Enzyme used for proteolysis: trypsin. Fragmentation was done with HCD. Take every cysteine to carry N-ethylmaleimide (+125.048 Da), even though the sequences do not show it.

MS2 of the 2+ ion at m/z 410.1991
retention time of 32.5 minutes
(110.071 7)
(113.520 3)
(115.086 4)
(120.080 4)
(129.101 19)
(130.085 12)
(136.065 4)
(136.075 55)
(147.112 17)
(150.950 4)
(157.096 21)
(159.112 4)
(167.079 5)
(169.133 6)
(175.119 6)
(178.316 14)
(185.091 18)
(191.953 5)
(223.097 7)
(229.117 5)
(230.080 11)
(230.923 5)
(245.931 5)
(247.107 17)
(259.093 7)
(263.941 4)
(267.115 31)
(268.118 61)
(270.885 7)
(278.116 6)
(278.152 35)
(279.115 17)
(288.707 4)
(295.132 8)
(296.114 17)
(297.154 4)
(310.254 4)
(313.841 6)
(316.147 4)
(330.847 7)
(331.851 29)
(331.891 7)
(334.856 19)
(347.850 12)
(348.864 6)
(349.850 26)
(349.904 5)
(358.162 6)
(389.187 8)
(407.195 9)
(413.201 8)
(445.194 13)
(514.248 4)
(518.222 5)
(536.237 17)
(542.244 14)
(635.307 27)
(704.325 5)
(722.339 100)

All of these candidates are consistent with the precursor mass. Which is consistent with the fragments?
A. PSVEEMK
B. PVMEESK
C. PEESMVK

PSVEEMK, listed as A. How many b and y ions does each candidate match? 9 for A, 2 for B and 3 for C.

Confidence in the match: 99%
Matched peaks: y1 147.112; y2 278.152; y3 407.195; y4 536.237; y5 635.307; y6 722.339; b2 185.091; b4 413.201; b5 542.244; y1-18 129.101; y1-17 130.085; y3-18 389.187; y4-18 518.222; y6-18 704.325; b2-18 167.079; a2 157.096; a5 514.248; int. SVE 316.147; int. VEE 358.162; int. SVEE 445.194